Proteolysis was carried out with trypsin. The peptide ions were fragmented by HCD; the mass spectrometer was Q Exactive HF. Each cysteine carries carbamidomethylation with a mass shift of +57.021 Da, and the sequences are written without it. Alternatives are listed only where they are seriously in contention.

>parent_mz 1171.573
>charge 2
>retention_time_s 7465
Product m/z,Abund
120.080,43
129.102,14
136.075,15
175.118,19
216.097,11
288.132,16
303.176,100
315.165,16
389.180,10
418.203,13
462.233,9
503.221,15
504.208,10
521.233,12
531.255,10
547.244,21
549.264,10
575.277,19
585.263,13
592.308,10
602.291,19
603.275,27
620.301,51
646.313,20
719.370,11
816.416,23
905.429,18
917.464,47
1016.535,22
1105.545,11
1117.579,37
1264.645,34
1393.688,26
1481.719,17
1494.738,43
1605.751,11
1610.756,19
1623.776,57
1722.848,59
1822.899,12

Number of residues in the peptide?
Peptide length = 21 residues.

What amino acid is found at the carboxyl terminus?
Arginine (R)

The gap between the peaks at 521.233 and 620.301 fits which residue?
The separation is 99.068, consistent with valine (V) at residue mass 99.068.

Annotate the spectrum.
y1 +R at 175.12; y2 +Q at 303.18; y3 +D at 418.20; y4 +E at 547.24; y5 +V at 646.31; y7 +GL at 816.42; y8 +T at 917.46; y9 +V at 1016.54; y10 +T at 1117.58; y11 +F at 1264.65; y12 +E at 1393.69; y13 +T at 1494.74; y14 +E at 1623.78; y15 +V at 1722.85; b5 at 521.23; b6 +V at 620.30; b7 +V at 719.37; b3-H2O at 288.13; b4-H2O at 389.18; b5-H2O at 503.22; b5-NH3 at 504.21; b6-H2O at 602.29; b6-NH3 at 603.28; a6 at 592.31; TN internal at 216.10; TNV internal at 315.17; FTNV internal at 462.23; immonium F at 120.08

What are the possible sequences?
ASFTNVVETEFTVTGLVEDQR
Confidence in the match: 0.99
Next best: none

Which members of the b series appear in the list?
b5, b6 and b7.